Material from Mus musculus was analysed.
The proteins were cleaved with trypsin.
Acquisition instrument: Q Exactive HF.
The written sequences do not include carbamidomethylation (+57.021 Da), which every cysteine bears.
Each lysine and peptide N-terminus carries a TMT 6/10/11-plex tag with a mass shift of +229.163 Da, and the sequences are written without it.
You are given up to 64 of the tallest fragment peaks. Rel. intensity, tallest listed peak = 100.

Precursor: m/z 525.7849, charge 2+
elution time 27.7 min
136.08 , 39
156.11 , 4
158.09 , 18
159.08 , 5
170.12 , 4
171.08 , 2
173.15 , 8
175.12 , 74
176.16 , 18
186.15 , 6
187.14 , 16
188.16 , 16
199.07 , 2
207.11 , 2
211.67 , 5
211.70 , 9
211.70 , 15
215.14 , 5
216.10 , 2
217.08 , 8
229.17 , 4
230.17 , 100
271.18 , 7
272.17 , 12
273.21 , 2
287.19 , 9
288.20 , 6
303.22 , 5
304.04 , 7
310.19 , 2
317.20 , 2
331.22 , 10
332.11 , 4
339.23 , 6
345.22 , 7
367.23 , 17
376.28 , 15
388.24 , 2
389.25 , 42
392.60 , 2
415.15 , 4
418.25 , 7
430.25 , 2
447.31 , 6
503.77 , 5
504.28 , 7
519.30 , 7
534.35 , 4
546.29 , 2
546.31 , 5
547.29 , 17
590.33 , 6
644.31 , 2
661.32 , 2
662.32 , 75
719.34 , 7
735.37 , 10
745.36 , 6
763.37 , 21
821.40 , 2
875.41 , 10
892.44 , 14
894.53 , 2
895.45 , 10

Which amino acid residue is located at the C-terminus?
That is arginine (R).

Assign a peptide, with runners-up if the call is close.
TSEDTIR
Certainty: almost certain, 99%
Not ruled out: none

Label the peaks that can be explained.
175.12 [y1], 288.20 [y2], 389.25 [y3], 504.28 [y4], 331.22 [b1], 418.25 [b2], 547.29 [b3], 662.32 [b4], 763.37 [b5], 158.09 [y1-NH3], 271.18 [y2-NH3], 644.31 [b4-H2O], 745.36 [b5-H2O], 303.22 [a1], 519.30 [a3], 735.37 [a5], 187.14 [int TI-CO], 199.07 [int SE-H2O], 215.14 [int TI], 217.08 [int SE], 332.11 [int SED], 230.17 [cleaved tag]

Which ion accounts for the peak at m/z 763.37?
The peak at m/z 763.37 is assigned to b5, which represents the first 5 residues (TSEDT), charge 1+.

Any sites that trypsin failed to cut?
No site was missed.

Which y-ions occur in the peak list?
y1, y2, y3 and y4.

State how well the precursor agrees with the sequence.
theoretical_mz=525.7851; error=-0.3 ppm.